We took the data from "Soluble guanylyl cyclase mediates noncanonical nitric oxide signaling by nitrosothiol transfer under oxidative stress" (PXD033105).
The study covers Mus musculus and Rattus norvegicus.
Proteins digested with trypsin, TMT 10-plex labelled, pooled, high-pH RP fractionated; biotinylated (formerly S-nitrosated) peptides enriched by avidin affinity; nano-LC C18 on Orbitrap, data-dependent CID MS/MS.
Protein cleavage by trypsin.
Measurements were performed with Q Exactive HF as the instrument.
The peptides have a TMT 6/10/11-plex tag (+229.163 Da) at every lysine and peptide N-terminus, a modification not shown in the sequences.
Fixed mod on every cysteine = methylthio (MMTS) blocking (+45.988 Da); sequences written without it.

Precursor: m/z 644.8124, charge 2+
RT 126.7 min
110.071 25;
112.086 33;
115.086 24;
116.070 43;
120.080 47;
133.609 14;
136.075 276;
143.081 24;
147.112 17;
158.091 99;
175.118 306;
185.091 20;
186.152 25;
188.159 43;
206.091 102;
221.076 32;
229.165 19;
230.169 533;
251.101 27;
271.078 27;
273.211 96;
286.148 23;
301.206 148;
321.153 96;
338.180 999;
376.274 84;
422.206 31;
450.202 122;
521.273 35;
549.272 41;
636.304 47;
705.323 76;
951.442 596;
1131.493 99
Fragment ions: 175.118 -> y1, 338.180 -> y2, 301.206 -> b1, 450.202 -> b2, 549.272 -> b3, 636.304 -> b4, 951.442 -> b7, 158.091 -> y1-NH3, 321.153 -> y2-NH3, 705.323 -> b5-H2O, 273.211 -> a1, 422.206 -> a2, 521.273 -> a3, 112.086 -> Imm-R-NH3, 136.075 -> Imm-Y, 230.169 -> intact tag
Candidate peptides:
1) ACVSSLDYR - very strong
PTMs: only the fixed ones; Theoretical neutral mass: 1287.6154 Da; Cleavages seen: 6 of 8; Neutral mass: 1287.610 Da